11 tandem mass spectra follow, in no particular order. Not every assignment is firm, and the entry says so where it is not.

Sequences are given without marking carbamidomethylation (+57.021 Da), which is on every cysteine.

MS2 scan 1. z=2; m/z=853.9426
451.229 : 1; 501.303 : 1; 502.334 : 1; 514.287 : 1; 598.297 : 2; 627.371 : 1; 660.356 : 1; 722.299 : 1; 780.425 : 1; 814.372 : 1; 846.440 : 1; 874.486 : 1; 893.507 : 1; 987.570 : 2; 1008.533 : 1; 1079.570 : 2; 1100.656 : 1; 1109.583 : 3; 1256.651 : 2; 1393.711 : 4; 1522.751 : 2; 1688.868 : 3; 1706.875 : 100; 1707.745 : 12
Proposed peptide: ALEHFTDLYDIK(hib)R
Estimated confidence: long shot, 35%
Annotated peaks: 1706.875 [prec], 1393.711 [y10], 1109.583 [y8], 1522.751 [y11], 598.297 [b5], 1256.651 [y9], 893.507 [y6], 1008.533 [y7], 814.372 [b7], 451.229 [b4], 780.425 [y5], 502.334 [y3]

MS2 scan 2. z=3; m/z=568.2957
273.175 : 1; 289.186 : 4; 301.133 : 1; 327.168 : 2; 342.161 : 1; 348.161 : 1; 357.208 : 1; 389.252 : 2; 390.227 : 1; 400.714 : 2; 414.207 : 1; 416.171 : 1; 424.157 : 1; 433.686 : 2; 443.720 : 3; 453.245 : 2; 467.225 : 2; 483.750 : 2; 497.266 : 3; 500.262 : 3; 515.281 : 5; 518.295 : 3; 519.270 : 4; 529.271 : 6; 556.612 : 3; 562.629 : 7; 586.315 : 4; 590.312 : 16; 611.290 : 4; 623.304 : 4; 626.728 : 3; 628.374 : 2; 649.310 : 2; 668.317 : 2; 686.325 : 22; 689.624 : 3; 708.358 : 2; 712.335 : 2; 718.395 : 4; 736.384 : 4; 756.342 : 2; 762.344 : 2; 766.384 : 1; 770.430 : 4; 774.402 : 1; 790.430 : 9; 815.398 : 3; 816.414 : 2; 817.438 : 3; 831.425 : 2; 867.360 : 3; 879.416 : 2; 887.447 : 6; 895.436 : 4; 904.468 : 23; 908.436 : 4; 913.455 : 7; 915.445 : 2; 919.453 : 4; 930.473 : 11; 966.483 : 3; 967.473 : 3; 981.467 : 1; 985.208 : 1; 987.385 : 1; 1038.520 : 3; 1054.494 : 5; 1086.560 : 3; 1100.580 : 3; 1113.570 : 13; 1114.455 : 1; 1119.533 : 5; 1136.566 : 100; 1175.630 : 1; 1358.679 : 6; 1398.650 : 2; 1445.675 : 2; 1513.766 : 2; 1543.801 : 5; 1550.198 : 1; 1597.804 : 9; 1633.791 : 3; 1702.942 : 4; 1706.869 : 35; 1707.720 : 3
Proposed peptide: HYGGLTGLNK(lac)AETAAK
Estimated confidence: likely, 75%
Annotated peaks: 904.468 [y8], 686.325 [b7], 590.312 [y6], 1113.570 [b10], 790.430 [y7], 562.629 [prec-NH3³⁺], 913.455 [b9], 529.271 [y10-NH3²⁺], 887.447 [y8-NH3], 895.436 [b9-H2O], 289.186 [y3], 611.290 [b6-H2O], 519.270 [y5], 668.317 [b7-H2O], 390.227 [y4], 774.402 [y15-H2O²⁺], 1175.630 [y11], 301.133 [b2]

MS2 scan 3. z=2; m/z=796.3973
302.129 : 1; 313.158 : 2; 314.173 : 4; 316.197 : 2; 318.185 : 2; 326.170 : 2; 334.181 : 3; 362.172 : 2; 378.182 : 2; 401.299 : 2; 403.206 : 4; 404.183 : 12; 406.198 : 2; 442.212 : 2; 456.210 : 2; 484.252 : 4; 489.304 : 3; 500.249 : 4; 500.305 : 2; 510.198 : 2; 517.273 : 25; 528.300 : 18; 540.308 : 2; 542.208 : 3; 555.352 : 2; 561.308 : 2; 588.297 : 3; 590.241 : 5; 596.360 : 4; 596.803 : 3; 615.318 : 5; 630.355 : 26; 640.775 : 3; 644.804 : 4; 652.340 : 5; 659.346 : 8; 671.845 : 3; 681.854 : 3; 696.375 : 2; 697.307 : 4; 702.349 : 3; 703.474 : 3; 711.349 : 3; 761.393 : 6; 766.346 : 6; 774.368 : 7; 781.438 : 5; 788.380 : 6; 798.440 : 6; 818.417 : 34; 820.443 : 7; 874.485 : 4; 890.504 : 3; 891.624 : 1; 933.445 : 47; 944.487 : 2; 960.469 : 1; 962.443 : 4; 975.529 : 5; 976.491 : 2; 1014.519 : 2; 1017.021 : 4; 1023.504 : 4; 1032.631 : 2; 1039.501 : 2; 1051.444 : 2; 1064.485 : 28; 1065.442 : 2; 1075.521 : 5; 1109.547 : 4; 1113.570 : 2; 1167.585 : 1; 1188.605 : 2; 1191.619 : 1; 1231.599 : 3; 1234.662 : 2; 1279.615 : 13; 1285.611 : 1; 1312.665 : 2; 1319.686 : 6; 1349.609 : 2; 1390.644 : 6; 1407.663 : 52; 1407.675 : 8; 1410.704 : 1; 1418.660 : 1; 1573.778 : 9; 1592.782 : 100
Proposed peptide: AIEK(hib)MN(deam)GMLLNDR
Estimated confidence: very likely, 90%
Formula: C66H114N18O23S2
Calculated mass: 1590.7746 Da
Intensity explained: 48%
Annotated peaks: 1407.663 [y11], 933.445 [y8], 818.417 [y7], 1064.485 [y9], 630.355 [y5], 517.273 [y4], 528.300 [b4], 404.183 [y3], 659.346 [b5], 774.368 [b6], 1390.644 [y11-NH3], 761.393 [y6], 1075.521 [b9], 500.249 [y4-NH3], 314.173 [b3], 962.443 [b8], 1188.605 [b10], 500.305 [a4], 1285.611 [b11-NH3]

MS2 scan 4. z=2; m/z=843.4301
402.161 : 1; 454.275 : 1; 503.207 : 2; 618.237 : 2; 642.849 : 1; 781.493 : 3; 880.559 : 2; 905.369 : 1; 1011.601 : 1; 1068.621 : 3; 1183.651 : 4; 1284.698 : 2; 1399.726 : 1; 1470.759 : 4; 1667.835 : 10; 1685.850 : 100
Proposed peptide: TNADTDGMVK(hib)ILGHK
Estimated confidence: very likely, 85%
Formula: C71H120N20O25S
Calculated mass: 1684.8454 Da
Intensity explained: 93%
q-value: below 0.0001
Protein: Dihydrolipoyl dehydrogenase, mitochondrial (Dld, O08749)
Protein positions: 431-445
Annotated peaks: 1685.850 [prec], 1470.759 [y13], 1183.651 [y10], 1068.621 [y9], 781.493 [y6], 1284.698 [y11], 503.207 [b5], 618.237 [b6], 880.559 [y7], 454.275 [y4], 402.161 [b4], 1011.601 [y8], 642.849 [y11²⁺], 905.369 [b9], 1399.726 [y12]

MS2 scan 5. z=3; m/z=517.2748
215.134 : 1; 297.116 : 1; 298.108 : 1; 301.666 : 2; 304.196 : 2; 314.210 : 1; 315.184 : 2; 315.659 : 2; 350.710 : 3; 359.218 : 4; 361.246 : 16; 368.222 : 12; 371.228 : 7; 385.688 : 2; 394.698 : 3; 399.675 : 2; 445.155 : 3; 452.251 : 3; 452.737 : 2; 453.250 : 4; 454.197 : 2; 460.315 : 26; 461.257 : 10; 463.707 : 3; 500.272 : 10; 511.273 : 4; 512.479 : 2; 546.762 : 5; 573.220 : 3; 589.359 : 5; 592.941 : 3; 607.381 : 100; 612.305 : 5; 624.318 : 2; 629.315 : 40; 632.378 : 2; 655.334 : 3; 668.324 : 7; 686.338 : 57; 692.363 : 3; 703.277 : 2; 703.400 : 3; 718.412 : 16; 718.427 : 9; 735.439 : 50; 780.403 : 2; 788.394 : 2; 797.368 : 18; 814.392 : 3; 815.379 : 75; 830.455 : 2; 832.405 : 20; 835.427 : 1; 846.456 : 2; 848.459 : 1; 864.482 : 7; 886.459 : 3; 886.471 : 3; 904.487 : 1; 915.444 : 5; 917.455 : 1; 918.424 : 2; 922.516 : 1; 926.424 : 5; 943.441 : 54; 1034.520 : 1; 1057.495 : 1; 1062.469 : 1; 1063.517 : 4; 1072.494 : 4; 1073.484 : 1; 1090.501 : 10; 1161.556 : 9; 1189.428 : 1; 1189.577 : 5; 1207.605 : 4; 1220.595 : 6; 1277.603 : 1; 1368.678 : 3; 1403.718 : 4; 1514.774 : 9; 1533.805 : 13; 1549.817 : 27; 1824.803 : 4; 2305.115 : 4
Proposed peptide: KLEEEGEQFVK(hib)K
Estimated confidence: likely, 80%
Other possibilities: KLEEEGEQFVKK(hib), long shot, 10%
Protein: Sterol carrier protein 2 (Scp2, P32020)
Protein positions: 443-454
Annotated peaks for the first candidate: 607.381 [y4], 815.379 [b7], 686.338 [b6], 943.441 [b8], 735.439 [y5], 629.315 [b5], 1549.817 [prec], 460.315 [y3], 797.368 [b7-H2O], 361.246 [y2], 718.412 [y5-NH3], 368.222 [y5²⁺], 500.272 [b4], 1090.501 [b9], 461.257 [y7²⁺], 668.324 [b6-H2O], 864.482 [y6], 371.228 [b3], 926.424 [b8-NH3], 1189.577 [b10], 915.444 [a8], 1072.494 [b9-H2O], 511.273 [prec-H2O³⁺], 1403.718 [b11], 445.155 [int EEEG], 452.251 [y7-H2O²⁺], 463.707 [b8-NH3²⁺], 452.737 [y7-NH3²⁺], 399.675 [b7-NH3²⁺], 304.196 [y4²⁺], 1073.484 [b9-NH3], 314.210 [int VK(hib)], 904.487 [y7-NH3]

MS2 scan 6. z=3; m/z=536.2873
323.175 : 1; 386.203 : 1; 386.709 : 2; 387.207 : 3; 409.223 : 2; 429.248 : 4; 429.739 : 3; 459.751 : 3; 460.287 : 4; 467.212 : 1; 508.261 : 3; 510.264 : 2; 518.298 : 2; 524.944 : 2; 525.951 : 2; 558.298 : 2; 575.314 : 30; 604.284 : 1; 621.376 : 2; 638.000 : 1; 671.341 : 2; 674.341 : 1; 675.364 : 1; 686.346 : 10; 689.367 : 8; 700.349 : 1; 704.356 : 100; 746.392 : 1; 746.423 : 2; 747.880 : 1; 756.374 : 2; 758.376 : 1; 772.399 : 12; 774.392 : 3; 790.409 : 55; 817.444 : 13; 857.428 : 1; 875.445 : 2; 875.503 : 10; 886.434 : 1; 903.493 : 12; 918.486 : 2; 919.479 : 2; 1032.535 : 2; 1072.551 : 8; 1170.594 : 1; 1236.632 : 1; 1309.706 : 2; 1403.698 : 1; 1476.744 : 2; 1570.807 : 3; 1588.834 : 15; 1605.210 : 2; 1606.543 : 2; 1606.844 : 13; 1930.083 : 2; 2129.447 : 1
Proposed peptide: LKEFGNTLEDK(hib)AR
Estimated confidence: very likely, 90%
Formula: C70H115N19O24
Calculated mass: 1605.8362 Da
Intensity explained: 78%
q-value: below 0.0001
Protein: Apolipoprotein C-I (Apoc1, P34928)
Protein positions: 41-53
Annotated peaks: 704.356 [y5], 790.409 [b7], 575.314 [b5], 817.444 [y6], 1606.844 [prec], 772.399 [b7-H2O], 903.493 [b8], 875.503 [a8], 686.346 [y5-H2O], 689.367 [b6], 460.287 [y3], 508.261 [b9-NH3²⁺], 459.751 [y7²⁺], 1032.535 [b9], 409.223 [y6²⁺], 1476.744 [y12-NH3], 558.298 [b5-NH3], 918.486 [y7], 518.298 [b4], 1236.632 [y10], 386.203 [int GNTL]

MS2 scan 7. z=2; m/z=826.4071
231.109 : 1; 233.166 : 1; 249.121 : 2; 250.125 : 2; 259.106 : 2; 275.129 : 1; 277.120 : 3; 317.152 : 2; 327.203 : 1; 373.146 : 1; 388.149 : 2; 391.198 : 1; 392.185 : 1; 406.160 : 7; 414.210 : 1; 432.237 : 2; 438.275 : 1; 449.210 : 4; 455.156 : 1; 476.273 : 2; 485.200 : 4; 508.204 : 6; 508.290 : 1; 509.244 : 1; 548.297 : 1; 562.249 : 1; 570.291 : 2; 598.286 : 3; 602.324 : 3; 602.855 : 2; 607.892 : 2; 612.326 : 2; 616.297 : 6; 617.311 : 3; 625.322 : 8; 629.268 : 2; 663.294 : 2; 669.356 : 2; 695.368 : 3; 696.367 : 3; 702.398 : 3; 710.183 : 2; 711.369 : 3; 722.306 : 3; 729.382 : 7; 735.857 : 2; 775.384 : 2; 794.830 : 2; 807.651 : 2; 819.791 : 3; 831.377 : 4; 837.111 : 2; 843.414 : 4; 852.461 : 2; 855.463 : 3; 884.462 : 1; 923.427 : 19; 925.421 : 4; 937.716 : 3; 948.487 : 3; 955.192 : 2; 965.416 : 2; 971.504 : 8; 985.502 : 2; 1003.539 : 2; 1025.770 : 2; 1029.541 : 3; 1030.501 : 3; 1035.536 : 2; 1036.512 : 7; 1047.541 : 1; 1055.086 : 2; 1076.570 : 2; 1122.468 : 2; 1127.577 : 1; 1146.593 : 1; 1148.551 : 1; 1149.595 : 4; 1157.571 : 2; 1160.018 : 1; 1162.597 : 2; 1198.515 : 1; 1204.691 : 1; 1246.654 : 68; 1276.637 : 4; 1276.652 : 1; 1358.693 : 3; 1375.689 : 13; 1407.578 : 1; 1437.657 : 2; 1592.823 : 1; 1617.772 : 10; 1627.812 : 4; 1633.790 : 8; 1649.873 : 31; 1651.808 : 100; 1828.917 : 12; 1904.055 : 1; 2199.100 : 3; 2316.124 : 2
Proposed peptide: EFEPLLNWM(ox)K(hib)DK
Estimated confidence: very likely, 85%
Other possibilities: EFEPLLNWM(ox)KDK(hib), long shot, 5%
Formula: C76H114N16O23S
Calculated mass: 1650.7963 Da
Intensity explained: 51%
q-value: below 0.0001
Protein: Endoplasmin (Hsp90b1, P08113)
Protein positions: 614-625
Annotated peaks for the first candidate: 1651.808 [prec], 1246.654 [y9], 923.427 [y6], 1375.689 [y10], 1036.512 [y7], 406.160 [b3], 729.382 [b6], 616.297 [b5], 485.200 [b4-H2O], 1149.595 [y8], 598.286 [b5-H2O], 277.120 [b2], 711.369 [b6-H2O], 388.149 [b3-H2O], 476.273 [y3], 259.106 [b2-H2O], 249.121 [a2], 414.210 [int LNW]

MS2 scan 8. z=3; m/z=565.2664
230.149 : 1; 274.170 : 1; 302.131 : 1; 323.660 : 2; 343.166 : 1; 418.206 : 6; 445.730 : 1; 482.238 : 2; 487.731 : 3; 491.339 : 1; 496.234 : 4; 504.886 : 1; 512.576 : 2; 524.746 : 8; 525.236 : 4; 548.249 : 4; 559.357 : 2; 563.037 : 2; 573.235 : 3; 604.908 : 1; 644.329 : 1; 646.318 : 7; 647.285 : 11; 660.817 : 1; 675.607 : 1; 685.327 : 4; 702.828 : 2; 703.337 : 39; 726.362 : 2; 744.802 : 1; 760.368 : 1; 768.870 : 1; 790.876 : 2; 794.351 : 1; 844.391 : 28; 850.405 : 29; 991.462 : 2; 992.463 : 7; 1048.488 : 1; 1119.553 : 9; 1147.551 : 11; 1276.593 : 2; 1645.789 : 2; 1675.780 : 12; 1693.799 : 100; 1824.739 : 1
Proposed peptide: ASHGYGGK(hib)FGVEQDR
Estimated confidence: very likely, 90%
Formula: C73H108N22O25
Calculated mass: 1692.7856 Da
Intensity explained: 79%
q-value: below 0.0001
Protein: Src substrate cortactin (Cttn, Q60598)
Protein positions: 80-94
Annotated peaks: 1693.799 [prec], 703.337 [y6], 850.405 [y7], 844.391 [b8], 1147.551 [b11], 1119.553 [a11], 524.746 [b10²⁺], 646.318 [y5], 418.206 [y3], 496.234 [b9²⁺], 685.327 [y6-H2O], 573.235 [b6], 702.828 [b13²⁺], 512.576 [y13³⁺], 991.462 [b9], 1276.593 [b12], 323.660 [y5²⁺], 343.166 [y6-H2O²⁺], 1048.488 [b10]

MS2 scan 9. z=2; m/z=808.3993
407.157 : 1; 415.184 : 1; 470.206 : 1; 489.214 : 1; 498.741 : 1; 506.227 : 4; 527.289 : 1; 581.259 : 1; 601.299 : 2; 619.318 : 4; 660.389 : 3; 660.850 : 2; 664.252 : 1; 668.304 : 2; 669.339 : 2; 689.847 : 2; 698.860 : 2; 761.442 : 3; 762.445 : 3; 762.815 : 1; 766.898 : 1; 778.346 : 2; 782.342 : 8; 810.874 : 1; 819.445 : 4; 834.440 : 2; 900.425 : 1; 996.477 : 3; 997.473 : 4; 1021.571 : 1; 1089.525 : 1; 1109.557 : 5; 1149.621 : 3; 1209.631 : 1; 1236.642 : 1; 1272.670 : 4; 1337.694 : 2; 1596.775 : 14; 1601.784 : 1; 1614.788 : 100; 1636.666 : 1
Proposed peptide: DYTSGAM(ox)LTGELKK(hib)
Estimated confidence: long shot, 25%
Other possibilities: DYTSGAM(ox)LTGELK(hib)K, long shot, 15%
Annotated peaks for the first candidate: 660.389 [y5], 761.442 [y6], 1149.621 [y10], 660.850 [y12-NH3²⁺], 1337.694 [y12], 669.339 [y12²⁺], 1236.642 [y11], 1021.571 [y8]

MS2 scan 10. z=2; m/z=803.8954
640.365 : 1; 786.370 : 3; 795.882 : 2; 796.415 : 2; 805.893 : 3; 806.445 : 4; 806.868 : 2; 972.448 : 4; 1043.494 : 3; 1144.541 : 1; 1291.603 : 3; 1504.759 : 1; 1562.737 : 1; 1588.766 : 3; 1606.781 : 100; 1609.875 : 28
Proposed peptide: K(hib)TFTAWCNSHLR
Estimated confidence: toss-up, 40%
Annotated peaks: 1606.781 [prec], 972.448 [y7], 786.370 [y6], 1291.603 [y10], 1043.494 [y8], 1144.541 [y9]

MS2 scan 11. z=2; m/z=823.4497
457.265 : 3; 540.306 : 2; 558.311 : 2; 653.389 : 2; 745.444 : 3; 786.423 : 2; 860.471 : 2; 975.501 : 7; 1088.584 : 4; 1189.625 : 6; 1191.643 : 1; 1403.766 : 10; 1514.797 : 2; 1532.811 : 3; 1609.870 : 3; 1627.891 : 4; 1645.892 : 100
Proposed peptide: LEK(hib)TIDDLEDKLK
Estimated confidence: very likely, 90%
Formula: C72H124N16O27
Calculated mass: 1644.8822 Da
Intensity explained: 95%
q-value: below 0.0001
Annotated peaks: 1645.892 [prec], 1403.766 [y11], 975.501 [y8], 1189.625 [y10], 1088.584 [y9], 457.265 [b3], 1532.811 [y12], 745.444 [y6], 860.471 [y7], 558.311 [b4], 653.389 [b5-H2O], 540.306 [b4-H2O], 1514.797 [y12-H2O], 786.423 [b6]

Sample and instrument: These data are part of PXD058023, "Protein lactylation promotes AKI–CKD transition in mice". Species: Mus musculus. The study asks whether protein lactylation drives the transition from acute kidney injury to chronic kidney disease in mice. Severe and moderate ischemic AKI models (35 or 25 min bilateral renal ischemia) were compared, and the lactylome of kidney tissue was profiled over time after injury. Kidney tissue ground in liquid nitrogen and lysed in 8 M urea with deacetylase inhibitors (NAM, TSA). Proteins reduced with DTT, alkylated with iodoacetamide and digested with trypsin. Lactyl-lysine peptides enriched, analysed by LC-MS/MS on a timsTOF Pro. The proteins underwent trypsin digestion. The instrument in this experiment was timsTOF Pro. Peaks come from MaxQuant's processed lists, in which most multiply charged fragments are given as 1+.